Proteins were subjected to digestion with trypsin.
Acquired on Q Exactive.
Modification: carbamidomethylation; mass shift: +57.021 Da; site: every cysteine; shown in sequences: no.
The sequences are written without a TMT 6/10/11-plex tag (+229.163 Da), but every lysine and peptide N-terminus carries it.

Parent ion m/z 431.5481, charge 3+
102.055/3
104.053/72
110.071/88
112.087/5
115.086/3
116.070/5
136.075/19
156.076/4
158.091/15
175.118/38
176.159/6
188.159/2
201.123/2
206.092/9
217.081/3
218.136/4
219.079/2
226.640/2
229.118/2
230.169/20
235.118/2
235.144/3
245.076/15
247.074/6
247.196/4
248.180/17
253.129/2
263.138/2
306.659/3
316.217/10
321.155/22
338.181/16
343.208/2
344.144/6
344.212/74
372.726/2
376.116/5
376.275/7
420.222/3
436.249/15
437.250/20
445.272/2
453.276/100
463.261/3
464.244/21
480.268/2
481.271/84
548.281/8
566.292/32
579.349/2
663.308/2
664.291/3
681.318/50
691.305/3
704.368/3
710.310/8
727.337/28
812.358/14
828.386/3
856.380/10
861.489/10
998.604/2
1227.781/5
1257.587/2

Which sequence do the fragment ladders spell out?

The precursor appears at m/z 431.5481 with charge 3+; its neutral mass is 1291.622 Da.

Starting from water plus a proton (19.018), the y series reads from the C-terminus:
y1 175.118: +156.100 = R
y2 338.181: +163.063 = Y
y3 437.250: +99.069 = V
y4 566.292: +129.042 = E
y5 681.318: +115.026 = D
y6 812.358: +131.040 = M
From: last y ion; to: whole peptide (MH+); difference: 480.27 = a mass that would fit H + N, after taking off the terminal +229.16

b series, reading in from the N-terminus, initial value a proton (1.007):
b1 344.212: +343.205 = N with the terminal +229.16
b2 481.271: +137.059 = H
b4 727.337: +246.066 = a mass that would fit D + M
b5 856.380: +129.043 = E
How far from the last b ion to MH+ minus water? 418.24 = residues left unassigned

The peptide NHMDEVYR is the match, with a theoretical mass of 1291.618 Da.

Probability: 99%
Interpreted peaks: 102.055 Imm-E; 104.053 Imm-M; 110.071 Imm-H; 112.087 Imm-R-NH3; 136.075 Imm-Y; 158.091 y1-NH3; 175.118 y1; 201.123 internal EV-CO; 217.081 internal DE-CO; 219.079 internal MD-CO; 229.118 internal EV; 230.169 intact tag; 235.144 internal VY-CO; 245.076 internal DE; 247.074 internal MD; 263.138 internal VY; 306.659 b3++; 316.217 a1; 321.155 y2-NH3; 338.181 y2; 344.144 internal DEV; 344.212 b1; 376.116 internal MDE; 420.222 y3-NH3; 437.250 y3; 453.276 a2; 463.261 b2-H2O; 464.244 b2-NH3; 481.271 b2; 548.281 y4-H2O; 566.292 y4; 663.308 y5-H2O; 664.291 y5-NH3; 681.318 y5; 710.310 b4-NH3; 727.337 b4; 812.358 y6; 828.386 a5; 856.380 b5